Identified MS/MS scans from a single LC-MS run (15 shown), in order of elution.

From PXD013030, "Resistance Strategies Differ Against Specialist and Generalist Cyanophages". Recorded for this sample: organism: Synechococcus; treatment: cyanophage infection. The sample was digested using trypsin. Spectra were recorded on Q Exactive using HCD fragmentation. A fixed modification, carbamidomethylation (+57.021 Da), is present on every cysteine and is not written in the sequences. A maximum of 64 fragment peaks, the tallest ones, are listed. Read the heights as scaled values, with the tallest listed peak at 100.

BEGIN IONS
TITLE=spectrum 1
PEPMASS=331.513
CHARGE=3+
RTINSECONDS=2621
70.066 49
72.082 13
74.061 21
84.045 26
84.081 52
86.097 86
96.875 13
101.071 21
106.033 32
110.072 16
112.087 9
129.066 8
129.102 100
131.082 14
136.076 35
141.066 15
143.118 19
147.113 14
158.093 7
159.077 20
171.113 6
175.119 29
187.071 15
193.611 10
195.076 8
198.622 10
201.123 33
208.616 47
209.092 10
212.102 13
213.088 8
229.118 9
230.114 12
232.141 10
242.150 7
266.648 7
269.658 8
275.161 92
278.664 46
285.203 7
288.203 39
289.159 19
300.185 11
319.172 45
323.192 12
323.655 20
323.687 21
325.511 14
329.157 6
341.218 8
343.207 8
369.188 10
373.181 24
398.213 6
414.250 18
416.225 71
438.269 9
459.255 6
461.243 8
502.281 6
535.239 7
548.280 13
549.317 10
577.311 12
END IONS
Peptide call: RKEYPSGR
Reliability: 90%
Not ruled out: n/a
Marked peaks: y4 = 416.23 | immonium K-NH3 = 84.08 | immonium P = 70.07 | y4²⁺ = 208.62 | y3 = 319.17 | immonium Y = 136.08 | y1 = 175.12 | immonium E-H2O = 84.05 | b4²⁺ = 289.16 | b3 = 414.25 | p-H2O³⁺ = 325.51 | b4 = 577.31 | b3-H2O²⁺ = 198.62 | a4 = 549.32 | y2 = 232.14 | immonium R-NH3 = 112.09 | y1-NH3 = 158.09 | b2 = 285.20 | y4-H2O = 398.21

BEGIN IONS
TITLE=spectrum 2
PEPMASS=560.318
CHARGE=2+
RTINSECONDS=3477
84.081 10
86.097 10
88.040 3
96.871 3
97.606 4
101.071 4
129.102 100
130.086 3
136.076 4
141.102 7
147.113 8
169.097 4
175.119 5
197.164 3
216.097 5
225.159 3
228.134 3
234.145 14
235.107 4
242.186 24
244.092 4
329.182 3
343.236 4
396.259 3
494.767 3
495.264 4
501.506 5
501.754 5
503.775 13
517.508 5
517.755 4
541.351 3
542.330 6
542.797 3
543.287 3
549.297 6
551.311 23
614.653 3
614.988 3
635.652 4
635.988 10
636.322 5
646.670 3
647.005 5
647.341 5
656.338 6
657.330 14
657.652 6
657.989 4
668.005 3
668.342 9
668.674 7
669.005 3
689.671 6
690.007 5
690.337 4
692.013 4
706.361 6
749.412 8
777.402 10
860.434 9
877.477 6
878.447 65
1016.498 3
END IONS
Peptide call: LKTATEELSK
Reliability: 99%
Not ruled out: n/a
Marked peaks: y1-H2O = 129.10 | y8 = 878.45 | b2 = 242.19 | p-H2O²⁺ = 551.31 | y2 = 234.15 | y9²⁺ = 503.78 | immonium K-NH3 = 84.08 | y7 = 777.40 | immonium L/I = 86.10 | y8-H2O = 860.43 | y1 = 147.11 | y6 = 706.36 | y9-NH3²⁺ = 495.26 | b3 = 343.24 | y9-H2O²⁺ = 494.77 | b2-NH3 = 225.16 | y1-NH3 = 130.09 | b4-H2O = 396.26

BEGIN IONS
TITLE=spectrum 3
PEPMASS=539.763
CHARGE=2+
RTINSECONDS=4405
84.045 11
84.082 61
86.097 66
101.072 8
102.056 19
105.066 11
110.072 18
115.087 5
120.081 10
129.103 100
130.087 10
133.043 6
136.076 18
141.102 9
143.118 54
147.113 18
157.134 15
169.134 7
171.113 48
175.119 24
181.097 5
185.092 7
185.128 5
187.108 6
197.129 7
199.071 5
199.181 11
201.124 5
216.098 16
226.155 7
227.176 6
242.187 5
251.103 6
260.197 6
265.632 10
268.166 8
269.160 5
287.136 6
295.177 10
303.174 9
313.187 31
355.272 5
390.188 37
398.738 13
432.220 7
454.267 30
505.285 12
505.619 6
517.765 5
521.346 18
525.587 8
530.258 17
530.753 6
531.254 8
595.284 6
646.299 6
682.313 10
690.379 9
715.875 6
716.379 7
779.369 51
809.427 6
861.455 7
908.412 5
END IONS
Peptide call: GLEPSYEQR
Reliability: 99%
Not ruled out: n/a
Marked peaks: immonium L/I = 86.10 | a2 = 143.12 | y6 = 779.37 | b2 = 171.11 | y6²⁺ = 390.19 | y1 = 175.12 | immonium E = 102.06 | immonium Y = 136.08 | immonium E-H2O = 84.05 | y5 = 682.31 | y2 = 303.17 | immonium Q = 101.07 | p-NH3²⁺ = 531.25 | y3 = 432.22 | y4 = 595.28 | p-H2O²⁺ = 530.75 | y7 = 908.41

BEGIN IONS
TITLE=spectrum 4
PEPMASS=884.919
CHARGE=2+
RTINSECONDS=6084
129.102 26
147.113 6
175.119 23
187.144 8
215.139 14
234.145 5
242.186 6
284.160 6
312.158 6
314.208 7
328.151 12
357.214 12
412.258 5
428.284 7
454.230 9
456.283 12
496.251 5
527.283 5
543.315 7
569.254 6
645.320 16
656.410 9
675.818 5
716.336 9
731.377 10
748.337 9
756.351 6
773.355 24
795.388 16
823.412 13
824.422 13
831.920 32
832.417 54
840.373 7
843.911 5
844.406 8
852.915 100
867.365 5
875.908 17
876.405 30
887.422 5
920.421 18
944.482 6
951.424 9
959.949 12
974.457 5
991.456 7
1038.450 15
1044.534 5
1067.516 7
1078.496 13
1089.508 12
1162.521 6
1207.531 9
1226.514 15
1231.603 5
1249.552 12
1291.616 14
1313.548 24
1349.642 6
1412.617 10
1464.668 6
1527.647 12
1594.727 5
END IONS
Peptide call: KLDVSGMSGNTM(ox)EIDR
Reliability: 90%
Not ruled out: n/a
Marked peaks: p-CH4SO²⁺ = 852.92 | p-NH3²⁺ = 876.41 | y12 = 1313.55 | y1 = 175.12 | p-H2O²⁺ = 875.91 | y9 = 1038.45 | y11 = 1226.51 | b3 = 357.21 | b4 = 456.28 | y14 = 1527.65 | y12-CH4SO = 1249.55 | y13 = 1412.62 | b7 = 731.38 | y8 = 951.42 | b5 = 543.32 | b2 = 242.19 | y11-CH4SO = 1162.52 | y8-CH4SO = 887.42 | y9-CH4SO = 974.46

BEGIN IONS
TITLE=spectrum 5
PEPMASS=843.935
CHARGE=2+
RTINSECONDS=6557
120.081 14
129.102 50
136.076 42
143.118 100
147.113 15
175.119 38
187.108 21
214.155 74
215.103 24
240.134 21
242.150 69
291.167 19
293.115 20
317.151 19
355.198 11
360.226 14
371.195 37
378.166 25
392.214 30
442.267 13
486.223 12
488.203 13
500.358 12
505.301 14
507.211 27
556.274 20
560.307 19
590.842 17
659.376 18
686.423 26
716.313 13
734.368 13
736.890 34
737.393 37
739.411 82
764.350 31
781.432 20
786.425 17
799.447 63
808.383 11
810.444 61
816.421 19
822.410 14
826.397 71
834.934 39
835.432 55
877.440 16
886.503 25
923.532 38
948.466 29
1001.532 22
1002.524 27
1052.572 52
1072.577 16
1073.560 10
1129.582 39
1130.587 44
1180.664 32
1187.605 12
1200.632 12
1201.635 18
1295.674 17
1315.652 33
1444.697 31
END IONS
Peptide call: DVYEKEIAPHLTSGK
Reliability: 90%
Not ruled out: n/a
Marked peaks: y7 = 739.41 | y8 = 810.44 | p-NH3²⁺ = 835.43 | y10 = 1052.57 | y1-H2O = 129.10 | immonium Y = 136.08 | p-H2O²⁺ = 834.93 | y9 = 923.53 | y13²⁺ M+1 = 737.39 | y13²⁺ = 736.89 | y11 = 1180.66 | b6 = 764.35 | y4 = 392.21 | b8 = 948.47 | b4 = 507.21 | b3 = 378.17 | b2 = 215.10 | a2 = 187.11 | y3 = 291.17 | b11 = 1295.67 | y14²⁺ = 786.43 | y11²⁺ = 590.84 | b7 = 877.44 | y1 = 147.11 | y5 = 505.30 | KEIA internal = 442.27

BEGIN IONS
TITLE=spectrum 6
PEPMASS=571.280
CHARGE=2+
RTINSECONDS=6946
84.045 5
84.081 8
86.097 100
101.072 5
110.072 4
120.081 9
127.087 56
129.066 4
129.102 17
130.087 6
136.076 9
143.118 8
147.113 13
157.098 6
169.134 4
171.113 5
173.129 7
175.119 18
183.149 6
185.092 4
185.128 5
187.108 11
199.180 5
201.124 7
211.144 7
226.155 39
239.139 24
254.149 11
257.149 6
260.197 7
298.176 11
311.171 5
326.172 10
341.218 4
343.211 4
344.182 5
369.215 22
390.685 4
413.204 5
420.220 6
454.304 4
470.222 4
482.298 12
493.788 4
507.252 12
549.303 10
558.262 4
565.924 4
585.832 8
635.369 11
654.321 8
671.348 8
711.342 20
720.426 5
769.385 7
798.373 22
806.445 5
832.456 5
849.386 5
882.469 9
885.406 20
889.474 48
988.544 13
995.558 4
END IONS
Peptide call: (ac)-TLSSGFSGTSR
Reliability: 99%
Not ruled out: n/a
Marked peaks: immonium L/I = 86.10 | b2-H2O = 239.14 | y8 = 798.37 | y7 = 711.34 | y9 = 885.41 | y1 = 175.12 | y5 = 507.25 | b3-H2O = 326.17 | immonium F = 120.08 | y6 = 654.32 | b2 = 257.15 | y4 = 420.22 | b3 = 344.18 | b4-H2O = 413.20 | y8-H2O²⁺ = 390.69 | b5-H2O = 470.22

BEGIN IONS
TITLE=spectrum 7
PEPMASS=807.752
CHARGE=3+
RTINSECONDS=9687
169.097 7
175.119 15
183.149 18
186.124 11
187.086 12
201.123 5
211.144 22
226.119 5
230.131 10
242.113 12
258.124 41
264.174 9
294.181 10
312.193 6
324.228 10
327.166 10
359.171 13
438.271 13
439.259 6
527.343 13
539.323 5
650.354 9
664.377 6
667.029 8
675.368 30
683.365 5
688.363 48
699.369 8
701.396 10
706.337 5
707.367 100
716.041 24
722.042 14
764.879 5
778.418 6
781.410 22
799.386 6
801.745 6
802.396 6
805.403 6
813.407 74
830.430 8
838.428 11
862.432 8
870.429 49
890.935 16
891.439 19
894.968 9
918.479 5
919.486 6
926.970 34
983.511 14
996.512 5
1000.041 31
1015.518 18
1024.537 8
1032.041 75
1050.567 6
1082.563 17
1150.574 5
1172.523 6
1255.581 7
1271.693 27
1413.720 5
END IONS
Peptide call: AWTPLLNPDPSQGAM(ox)AIDRPVR
Reliability: 99%
Not ruled out: n/a
Marked peaks: y13²⁺ = 707.37 | y19²⁺ = 1032.04 | y15²⁺ = 813.41 | y16²⁺ = 870.43 | y19³⁺ = 688.36 | b2 = 258.12 | y17²⁺ = 926.97 | y19-CH4SO²⁺ = 1000.04 | y13-CH4SO²⁺ = 675.37 | y15-CH4SO²⁺ = 781.41 | PL internal = 211.14 | PL-CO internal = 183.15 | y20²⁺ = 1082.56 | y1 = 175.12 | y20³⁺ = 722.04 | y18²⁺ = 983.51 | PLLN internal = 438.27 | b3 = 359.17 | y4 = 527.34 | y3²⁺ = 186.12 | y16-CH4SO²⁺ = 838.43 | a2 = 230.13 | PLL internal = 324.23 | TPL-H2O internal = 294.18 | PLLNPD internal = 650.35 | y4²⁺ = 264.17 | y17-CH4SO²⁺ = 894.97 | y20-CH4SO²⁺ = 1050.57 | TPL internal = 312.19 | p-H2O³⁺ = 801.75 | b6-H2O = 664.38 | b7-H2O = 778.42 | y13 = 1413.72 | y14²⁺ = 764.88

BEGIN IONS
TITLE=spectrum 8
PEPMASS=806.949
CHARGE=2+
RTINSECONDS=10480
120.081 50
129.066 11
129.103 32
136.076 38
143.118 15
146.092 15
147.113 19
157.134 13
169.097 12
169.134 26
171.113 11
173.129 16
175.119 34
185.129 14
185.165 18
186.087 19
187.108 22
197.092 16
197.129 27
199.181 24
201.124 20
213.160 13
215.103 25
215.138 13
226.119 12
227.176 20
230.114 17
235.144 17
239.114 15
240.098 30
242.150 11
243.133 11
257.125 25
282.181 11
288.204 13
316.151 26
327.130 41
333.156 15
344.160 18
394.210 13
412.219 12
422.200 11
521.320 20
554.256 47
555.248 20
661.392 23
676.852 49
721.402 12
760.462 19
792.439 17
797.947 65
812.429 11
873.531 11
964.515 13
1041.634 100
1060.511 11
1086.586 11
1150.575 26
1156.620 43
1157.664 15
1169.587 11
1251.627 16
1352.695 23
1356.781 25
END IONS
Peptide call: QQSLDPALVSALATAK
Reliability: 90%
Not ruled out: n/a
Marked peaks: y11 = 1041.63 | p-H2O²⁺ = 797.95 | b5-H2O = 554.26 | b3-NH3 = 327.13 | y1-H2O = 129.10 | b2-NH3 = 240.10 | SLD internal = 316.15 | y14 = 1356.78 | b2 = 257.13 | y7 = 661.39 | b5-NH3 = 555.25 | y2-NH3 = 201.12 | y11²⁺ = 521.32 | y1 = 147.11 | y8 = 760.46 | b3 = 344.16 | b2-H2O = 239.11 | PAL internal = 282.18 | y9 = 873.53

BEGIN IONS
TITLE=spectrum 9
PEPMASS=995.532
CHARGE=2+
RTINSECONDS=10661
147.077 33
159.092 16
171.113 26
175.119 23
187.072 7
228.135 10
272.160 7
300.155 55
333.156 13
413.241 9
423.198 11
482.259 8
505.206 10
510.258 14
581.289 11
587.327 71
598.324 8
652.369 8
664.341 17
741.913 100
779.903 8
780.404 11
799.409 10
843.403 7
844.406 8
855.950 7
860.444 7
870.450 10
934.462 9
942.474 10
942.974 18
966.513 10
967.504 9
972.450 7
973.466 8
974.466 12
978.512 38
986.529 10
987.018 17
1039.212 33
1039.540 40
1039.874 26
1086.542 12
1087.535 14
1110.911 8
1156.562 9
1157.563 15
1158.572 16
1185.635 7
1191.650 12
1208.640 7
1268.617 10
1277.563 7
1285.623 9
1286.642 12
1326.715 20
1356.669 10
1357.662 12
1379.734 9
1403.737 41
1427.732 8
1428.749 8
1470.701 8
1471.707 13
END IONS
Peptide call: (pyro)-QLPADRPVLFAPDQNLGR
Reliability: 90%
Not ruled out: n/a
Marked peaks: y13²⁺ = 741.91 | y5 = 587.33 | b13 = 1403.74 | y1 = 175.12 | y12 = 1326.72 | b6 = 664.34 | p-NH3²⁺ = 987.02 | b11 = 1191.65 | y7 = 799.41 | y8 = 870.45 | p-H2O²⁺ = 986.53

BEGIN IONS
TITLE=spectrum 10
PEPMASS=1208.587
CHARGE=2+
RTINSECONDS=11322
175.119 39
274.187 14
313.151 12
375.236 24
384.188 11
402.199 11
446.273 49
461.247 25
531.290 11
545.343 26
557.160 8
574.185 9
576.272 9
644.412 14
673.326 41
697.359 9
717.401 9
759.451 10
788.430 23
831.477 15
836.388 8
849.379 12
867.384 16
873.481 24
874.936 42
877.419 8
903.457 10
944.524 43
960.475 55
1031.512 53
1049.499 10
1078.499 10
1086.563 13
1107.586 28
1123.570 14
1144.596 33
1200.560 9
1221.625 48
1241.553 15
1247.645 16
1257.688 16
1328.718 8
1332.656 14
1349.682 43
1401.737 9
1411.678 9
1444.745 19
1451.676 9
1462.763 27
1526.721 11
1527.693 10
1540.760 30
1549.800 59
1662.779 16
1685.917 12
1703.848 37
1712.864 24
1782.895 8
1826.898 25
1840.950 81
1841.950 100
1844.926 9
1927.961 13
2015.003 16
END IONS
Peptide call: TASAASTNYSLQNYANDVVATVR
Reliability: 99%
Not ruled out: n/a
Marked peaks: y14 = 1549.80 | y4 = 446.27 | y11 = 1221.63 | y9 = 944.52 | y12 = 1349.68 | y1 = 175.12 | y10 = 1107.59 | y13 = 1462.76 | y5 = 545.34 | y16 = 1826.90 | y15 = 1712.86 | y3 = 375.24 | y8 = 873.48 | y13-H2O = 1444.75 | b9 = 867.38 | y18 = 2015.00 | y6 = 644.41 | y12-NH3 = 1332.66 | y2 = 274.19 | y17 = 1927.96 | b4-H2O = 313.15 | b9-H2O = 849.38 | b5-H2O = 384.19 | b5 = 402.20 | b11-H2O = 1049.50

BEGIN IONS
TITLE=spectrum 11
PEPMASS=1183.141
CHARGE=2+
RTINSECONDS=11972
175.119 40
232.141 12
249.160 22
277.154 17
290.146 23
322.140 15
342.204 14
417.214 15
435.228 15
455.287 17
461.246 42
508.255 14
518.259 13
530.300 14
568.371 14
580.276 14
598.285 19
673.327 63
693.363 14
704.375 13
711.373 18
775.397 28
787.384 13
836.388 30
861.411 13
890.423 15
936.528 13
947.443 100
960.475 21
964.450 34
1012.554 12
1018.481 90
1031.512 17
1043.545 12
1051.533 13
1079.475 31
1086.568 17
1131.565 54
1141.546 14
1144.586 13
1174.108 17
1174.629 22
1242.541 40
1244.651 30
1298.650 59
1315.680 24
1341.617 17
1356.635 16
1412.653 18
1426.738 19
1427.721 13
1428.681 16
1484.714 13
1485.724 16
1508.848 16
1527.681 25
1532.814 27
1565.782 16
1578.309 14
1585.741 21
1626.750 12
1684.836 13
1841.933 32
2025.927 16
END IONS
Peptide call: LLDLLLEEKPDSIVHFAEQR
Reliability: 90%
Not ruled out: n/a
Marked peaks: y11 = 1298.65 | y1 = 175.12 | p-NH3²⁺ = 1174.63 | y12 = 1426.74 | b4 = 455.29 | y9 = 1086.57 | b3 = 342.20 | b5 = 568.37 | y14 = 1684.84 | y6 = 787.38 | y17²⁺ = 1012.55
Probably mixed in: IVGYDAYTQSQGACFVVFEGR/2 at m/z 1184.06, with y2 = 232.14 | y4 = 508.26 | y10 = 1141.55 | y12 = 1356.64 | y14 = 1585.74

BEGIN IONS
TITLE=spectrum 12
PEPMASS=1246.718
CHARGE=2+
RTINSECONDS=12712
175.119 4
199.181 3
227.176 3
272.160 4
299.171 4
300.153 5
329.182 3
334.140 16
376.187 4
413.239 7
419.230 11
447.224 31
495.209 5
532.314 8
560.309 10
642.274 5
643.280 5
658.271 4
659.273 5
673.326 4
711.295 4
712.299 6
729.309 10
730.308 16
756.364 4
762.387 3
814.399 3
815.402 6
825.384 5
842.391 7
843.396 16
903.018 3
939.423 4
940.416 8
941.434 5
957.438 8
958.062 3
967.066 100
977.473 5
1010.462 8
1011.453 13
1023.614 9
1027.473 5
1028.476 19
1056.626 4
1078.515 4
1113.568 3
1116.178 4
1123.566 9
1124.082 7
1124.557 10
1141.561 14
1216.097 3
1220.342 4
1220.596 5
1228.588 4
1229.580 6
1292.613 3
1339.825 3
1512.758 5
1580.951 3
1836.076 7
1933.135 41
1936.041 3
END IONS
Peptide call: FDAILPPGTGAILAVAASRPTVVAGK
Reliability: 90%
Not ruled out: n/a
Marked peaks: y21²⁺ = 967.07 | y21 = 1933.14 | b4 = 447.22 | b3 = 334.14 | a4 = 419.23 | b5 = 560.31 | y22²⁺ = 1023.61 | a5 = 532.31 | y20 = 1836.08 | DAIL internal = 413.24 | y11 = 1056.63 | y21-H2O²⁺ = 958.06 | b19-NH3²⁺ = 903.02 | y14 = 1339.83 | IL-CO internal = 199.18 | y17 = 1580.95 | VAAS internal = 329.18 | IL internal = 227.18

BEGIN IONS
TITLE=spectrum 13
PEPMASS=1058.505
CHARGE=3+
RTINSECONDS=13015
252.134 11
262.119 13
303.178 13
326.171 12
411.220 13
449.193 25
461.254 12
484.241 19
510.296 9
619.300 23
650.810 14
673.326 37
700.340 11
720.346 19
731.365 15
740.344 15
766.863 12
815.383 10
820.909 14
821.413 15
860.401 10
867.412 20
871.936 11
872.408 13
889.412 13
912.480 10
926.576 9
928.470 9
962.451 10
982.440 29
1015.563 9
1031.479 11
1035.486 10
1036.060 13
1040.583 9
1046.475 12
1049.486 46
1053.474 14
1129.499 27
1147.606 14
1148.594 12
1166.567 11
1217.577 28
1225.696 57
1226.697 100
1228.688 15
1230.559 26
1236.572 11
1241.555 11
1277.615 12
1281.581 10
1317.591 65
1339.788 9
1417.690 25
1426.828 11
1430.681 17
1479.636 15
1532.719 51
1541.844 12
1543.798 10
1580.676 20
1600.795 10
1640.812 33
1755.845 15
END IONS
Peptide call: RPCFAVSGSSPATVDPLLSTFDFTGICNR via the M+1 peak
Reliability: 90%
Not ruled out: n/a
Marked peaks: y11 = 1317.59 | b15 = 1532.72 | b10 = 1049.49 | y14 = 1640.81 | y8 = 982.44 | b12 = 1217.58 | y9 = 1129.50 | y10 = 1230.56 | y3 = 449.19 | b14 = 1417.69 | y5 = 619.30 | y7 = 867.41 | y6 = 720.35 | PATVD internal = 484.24 | y12 = 1430.68 | y14²⁺ M+1 = 821.41 | y15 = 1755.85 | b6 = 731.37 | b13-H2O²⁺ = 650.81 | y14²⁺ = 820.91 | DPL internal = 326.17 | b15²⁺ = 766.86 | b24²⁺ = 1277.62 | b10-H2O = 1031.48 | b14-H2O²⁺ = 700.34 | b17²⁺ = 871.94 | b9 = 962.45 | b16²⁺ = 815.38 | b18²⁺ = 928.47

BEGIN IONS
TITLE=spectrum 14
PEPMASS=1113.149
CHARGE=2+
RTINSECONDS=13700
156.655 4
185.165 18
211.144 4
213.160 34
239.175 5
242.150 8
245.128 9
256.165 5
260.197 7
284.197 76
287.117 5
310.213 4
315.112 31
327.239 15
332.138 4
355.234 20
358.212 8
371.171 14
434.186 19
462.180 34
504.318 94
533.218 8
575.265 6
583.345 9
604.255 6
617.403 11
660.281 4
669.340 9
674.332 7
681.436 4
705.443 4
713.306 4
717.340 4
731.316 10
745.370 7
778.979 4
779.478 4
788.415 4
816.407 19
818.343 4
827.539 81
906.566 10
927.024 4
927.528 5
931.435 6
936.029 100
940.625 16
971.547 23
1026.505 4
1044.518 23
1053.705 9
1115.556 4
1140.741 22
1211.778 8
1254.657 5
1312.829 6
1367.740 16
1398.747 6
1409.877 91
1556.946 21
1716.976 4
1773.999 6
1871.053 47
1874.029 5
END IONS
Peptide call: LVAAPGCFPTASLLPLLPFLK
Reliability: 99%
Not ruled out: n/a
Marked peaks: y17²⁺ = 936.03 | y4 = 504.32 | y13 = 1409.88 | y7 = 827.54 | b3 = 284.20 | y17 = 1871.05 | PGCF internal = 462.18 | b2 = 213.16 | PGC internal = 315.11 | y18²⁺ = 971.55 | y10 = 1140.74 | y14 = 1556.95 | b4 = 355.23 | b8 = 816.41 | a2 = 185.17 | y8 = 940.63 | a4 = 327.24 | y5 = 617.40 | PTASLL internal = 583.35 | b7 = 669.34 | FP internal = 245.13 | y9 = 1053.71 | LPF internal = 358.21 | VAA internal = 242.15 | y11 = 1211.78 | y2 = 260.20 | y16 = 1774.00 | y12 = 1312.83 | b14 = 1398.75 | y17-H2O²⁺ M+1 = 927.53 | LP internal = 211.14 | y14²⁺ M+1 = 779.48 | a8 = 788.42 | y13²⁺ = 705.44 | y15 = 1716.98 | PGCFPT internal = 660.28 | PLLPFL internal = 681.44 | y14²⁺ = 778.98 | y17-H2O²⁺ = 927.02

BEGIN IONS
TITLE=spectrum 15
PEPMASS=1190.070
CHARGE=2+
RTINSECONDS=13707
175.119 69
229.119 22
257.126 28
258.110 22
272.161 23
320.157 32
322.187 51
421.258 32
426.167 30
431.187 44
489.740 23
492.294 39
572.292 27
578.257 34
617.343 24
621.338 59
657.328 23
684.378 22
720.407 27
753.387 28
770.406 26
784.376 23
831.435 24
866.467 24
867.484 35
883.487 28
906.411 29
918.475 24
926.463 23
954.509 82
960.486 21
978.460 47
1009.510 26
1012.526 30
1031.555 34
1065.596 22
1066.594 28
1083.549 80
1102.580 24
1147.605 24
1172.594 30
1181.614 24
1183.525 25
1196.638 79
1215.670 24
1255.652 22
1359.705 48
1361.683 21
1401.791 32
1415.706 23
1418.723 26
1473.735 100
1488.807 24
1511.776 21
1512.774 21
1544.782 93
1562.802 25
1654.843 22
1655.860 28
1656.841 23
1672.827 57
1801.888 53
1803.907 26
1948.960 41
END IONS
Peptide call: SSQQFEQANYLESFVEAVFR
Reliability: 99%
Not ruled out: n/a
Marked peaks: y12 = 1473.74 | y13 = 1544.78 | y8 = 954.51 | y9 = 1083.55 | y10 = 1196.64 | y1 = 175.12 | y5 = 621.34 | y14 = 1672.83 | y15 = 1801.89 | y2 = 322.19 | y11 = 1359.71 | b4 = 431.19 | y16 = 1948.96 | y4 = 492.29 | y7 = 867.48 | b5 = 578.26 | y3 = 421.26 | b8 = 906.41 | y14-H2O M+1 = 1655.86 | QQ internal = 257.13 | y6 = 720.41 | VE internal = 229.12 | y14-H2O = 1654.84 | EQ internal = 258.11